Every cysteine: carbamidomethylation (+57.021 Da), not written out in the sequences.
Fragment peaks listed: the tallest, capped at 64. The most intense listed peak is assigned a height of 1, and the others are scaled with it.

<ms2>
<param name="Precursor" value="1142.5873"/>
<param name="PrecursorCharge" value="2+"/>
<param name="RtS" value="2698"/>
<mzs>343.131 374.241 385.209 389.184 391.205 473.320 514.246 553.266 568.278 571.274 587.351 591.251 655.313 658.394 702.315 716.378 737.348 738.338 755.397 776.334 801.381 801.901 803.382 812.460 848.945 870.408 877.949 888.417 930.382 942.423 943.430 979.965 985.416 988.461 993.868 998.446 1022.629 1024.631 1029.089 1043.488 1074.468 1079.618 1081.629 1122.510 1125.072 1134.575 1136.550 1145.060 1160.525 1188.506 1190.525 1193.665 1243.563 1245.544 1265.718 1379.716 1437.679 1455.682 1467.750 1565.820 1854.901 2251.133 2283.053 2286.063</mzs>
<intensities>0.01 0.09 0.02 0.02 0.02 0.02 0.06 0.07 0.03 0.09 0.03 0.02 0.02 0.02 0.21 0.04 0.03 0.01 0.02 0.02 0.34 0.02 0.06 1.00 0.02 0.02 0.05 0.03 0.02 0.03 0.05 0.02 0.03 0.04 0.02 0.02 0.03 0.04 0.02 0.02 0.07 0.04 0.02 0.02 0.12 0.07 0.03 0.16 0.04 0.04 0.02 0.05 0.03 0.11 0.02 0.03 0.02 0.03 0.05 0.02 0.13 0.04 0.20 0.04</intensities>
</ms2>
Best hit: QTTVTGMVSDANGPIPGANVNLK (90%)
Formula: C96H162N28O34S | Monoisotopic mass: 2283.1529 Da | Error: +3.1 ppm | Intensity explained: 59% | Backbone bonds with an ion: 10 of 22 | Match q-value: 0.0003 | From protein: TonB-linked outer membrane protein, SusC/RagA family (SAMN05444388_11739, A0A1M5VFT2) | Organism: Flavobacterium johnsoniae | Measured neutral mass: 2283.160 Da | Peptide ends: one end was not made by the enzyme | Stretches of unproven order: Q1-V4, T5-G6, V8-S9, D10-A11, G13-I15, P16-G17, N19-V20, N21-K23
Identified fragments: 374.241 (y3), 389.184 (int VTGM), 514.246 (b5-17), 571.274 (b6-17), 587.351 (y5), 658.394 (y6), 702.315 (b7-17), 801.381 (b8-17), 812.460 (y8), 848.945 (y17(2+)), 888.417 (b9-17), 1074.468 (b11-17), 1079.618 (y11), 1188.506 (b12-17), 1193.665 (y12), 1245.544 (b13-17), 1379.716 (y14), 1455.682 (b15-17), 1565.820 (y16), 1854.901 (y19)

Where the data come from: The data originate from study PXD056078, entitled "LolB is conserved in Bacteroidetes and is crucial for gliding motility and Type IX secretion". This sample is of Flavobacterium johnsoniae origin. Proteins were proteolysed with trypsin. Run on timsTOF Pro.